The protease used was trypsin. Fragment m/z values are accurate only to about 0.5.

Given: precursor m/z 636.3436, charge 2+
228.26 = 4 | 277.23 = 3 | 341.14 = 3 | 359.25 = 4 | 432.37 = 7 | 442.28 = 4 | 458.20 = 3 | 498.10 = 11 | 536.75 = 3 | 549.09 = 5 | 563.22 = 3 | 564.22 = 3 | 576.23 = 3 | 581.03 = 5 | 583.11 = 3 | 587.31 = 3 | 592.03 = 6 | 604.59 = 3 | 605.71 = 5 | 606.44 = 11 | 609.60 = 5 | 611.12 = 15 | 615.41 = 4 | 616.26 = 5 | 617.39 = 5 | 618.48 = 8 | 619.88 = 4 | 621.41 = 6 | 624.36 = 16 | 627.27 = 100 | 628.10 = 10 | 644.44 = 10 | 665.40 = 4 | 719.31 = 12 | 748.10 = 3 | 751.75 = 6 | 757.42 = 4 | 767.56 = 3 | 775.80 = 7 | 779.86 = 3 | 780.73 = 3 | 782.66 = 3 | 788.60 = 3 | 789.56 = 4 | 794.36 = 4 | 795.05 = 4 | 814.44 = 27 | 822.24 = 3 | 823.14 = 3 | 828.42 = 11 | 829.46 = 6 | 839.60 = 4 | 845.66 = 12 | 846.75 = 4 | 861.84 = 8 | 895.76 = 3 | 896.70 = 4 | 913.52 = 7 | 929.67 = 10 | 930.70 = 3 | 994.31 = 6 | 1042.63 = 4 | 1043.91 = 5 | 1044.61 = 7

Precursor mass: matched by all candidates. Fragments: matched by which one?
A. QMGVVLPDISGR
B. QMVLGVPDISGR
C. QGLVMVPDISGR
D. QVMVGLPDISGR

Choose D, QVMVGLPDISGR. A count of matched b and y ions gives 4 for A, 5 for B, 3 for C and 10 for D.

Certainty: 0.99
Interpreted peaks: 228.26 [b2] | 341.14 [b3-H2O] | 359.25 [b3] | 432.37 [y4] | 458.20 [b4] | 498.10 [b5-NH3] | 627.27 [p-H2O^2] | 644.44 [y6] | 757.42 [y7] | 814.44 [y8] | 913.52 [y9] | 1044.61 [y10]